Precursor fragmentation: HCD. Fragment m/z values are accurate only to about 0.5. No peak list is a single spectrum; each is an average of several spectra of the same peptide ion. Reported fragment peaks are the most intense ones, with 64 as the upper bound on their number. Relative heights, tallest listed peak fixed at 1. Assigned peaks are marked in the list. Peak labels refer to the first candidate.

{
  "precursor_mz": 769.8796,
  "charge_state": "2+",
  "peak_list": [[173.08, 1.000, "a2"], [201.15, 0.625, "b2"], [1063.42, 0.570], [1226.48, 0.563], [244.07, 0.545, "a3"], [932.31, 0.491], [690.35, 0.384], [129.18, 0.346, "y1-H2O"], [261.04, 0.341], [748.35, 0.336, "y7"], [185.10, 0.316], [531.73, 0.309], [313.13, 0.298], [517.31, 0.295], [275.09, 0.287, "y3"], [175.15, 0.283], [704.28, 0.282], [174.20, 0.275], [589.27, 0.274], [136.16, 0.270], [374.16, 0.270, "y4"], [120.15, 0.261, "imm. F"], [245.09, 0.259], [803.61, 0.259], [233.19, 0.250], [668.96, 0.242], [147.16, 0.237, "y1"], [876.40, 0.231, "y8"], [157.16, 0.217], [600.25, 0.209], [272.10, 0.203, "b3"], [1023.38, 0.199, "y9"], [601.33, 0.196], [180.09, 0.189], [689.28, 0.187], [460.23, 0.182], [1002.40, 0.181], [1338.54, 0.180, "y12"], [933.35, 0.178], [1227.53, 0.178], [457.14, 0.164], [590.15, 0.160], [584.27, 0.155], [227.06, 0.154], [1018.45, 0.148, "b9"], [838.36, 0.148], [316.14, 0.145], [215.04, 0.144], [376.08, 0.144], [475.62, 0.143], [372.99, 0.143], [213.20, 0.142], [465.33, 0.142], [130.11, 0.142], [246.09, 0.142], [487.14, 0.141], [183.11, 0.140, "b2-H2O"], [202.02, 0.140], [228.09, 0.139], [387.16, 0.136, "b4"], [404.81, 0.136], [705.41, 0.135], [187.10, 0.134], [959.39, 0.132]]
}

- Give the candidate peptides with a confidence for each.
  TVADEFQNIM(ox)VGAK
Confidence: secure, 99%